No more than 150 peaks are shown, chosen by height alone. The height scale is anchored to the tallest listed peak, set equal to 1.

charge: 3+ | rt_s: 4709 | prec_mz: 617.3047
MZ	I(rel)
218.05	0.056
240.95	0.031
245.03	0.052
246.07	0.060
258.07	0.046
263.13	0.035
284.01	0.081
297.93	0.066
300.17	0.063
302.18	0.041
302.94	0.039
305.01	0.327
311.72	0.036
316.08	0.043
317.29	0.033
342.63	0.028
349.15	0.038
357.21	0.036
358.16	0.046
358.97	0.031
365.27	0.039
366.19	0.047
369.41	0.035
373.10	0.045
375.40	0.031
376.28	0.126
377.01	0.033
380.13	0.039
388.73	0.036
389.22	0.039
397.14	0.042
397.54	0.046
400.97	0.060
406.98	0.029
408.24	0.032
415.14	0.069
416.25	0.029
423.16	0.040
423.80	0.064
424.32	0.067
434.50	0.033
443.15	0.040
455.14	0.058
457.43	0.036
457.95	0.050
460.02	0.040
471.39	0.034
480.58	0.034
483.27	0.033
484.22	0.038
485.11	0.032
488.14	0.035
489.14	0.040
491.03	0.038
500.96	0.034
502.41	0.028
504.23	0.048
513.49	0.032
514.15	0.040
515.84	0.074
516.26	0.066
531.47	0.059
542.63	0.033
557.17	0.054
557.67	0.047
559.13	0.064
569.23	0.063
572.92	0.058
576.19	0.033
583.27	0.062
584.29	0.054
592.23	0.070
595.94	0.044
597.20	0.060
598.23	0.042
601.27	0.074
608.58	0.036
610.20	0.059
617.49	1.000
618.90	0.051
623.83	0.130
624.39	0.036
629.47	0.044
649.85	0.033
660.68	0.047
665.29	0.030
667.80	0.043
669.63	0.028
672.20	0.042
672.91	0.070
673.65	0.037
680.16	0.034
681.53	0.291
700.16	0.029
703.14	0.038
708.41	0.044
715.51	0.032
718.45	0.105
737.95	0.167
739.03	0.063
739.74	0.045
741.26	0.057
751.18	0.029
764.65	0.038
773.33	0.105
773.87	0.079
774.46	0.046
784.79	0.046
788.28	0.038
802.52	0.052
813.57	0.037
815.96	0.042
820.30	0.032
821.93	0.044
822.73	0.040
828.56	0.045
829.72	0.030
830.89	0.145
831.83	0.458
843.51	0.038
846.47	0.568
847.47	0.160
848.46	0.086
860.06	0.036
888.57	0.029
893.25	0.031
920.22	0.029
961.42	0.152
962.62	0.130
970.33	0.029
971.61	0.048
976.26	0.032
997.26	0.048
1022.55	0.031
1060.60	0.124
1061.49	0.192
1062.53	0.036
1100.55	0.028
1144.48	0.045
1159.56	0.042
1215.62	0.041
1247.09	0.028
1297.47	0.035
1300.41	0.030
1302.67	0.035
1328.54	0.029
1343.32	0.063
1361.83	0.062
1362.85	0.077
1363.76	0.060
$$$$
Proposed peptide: [Acetyl]-M[Oxidation]DAIDSVVDPLRDFAK
Confidence in the match: firm, 99%
Calculated mass: 1848.8928 Da
Precursor mass error: -0.3 ppm
Explained intensity: 27%
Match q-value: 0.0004
Residues the ladder does not order: P10-D13, A15-K16
Peak assignments:
y2	218.05
y3	365.27
y7	846.47
y7++	423.80
y8	961.42
y9	1060.60
y10	1159.56
y11++	623.83
y12	1361.83
y12++	681.53
y13++	737.95
y14++	773.87
y14+++	516.26
y15++	830.89
b2	305.01
b3	376.28
b4	489.14
b3-H2O	358.16
y7 M+1	847.47

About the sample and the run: The sample was taken from Arabidopsis thaliana. Experimental condition: genotype: DCS6 overexpression (YFP tag); treatment: immunoprecipitation bait DCS6 (YFP tag). The protease used was trypsin. Setup: Orbitrap Fusion, HCD. Fragments were measured at unit resolution, so match them within 0.5 m/z.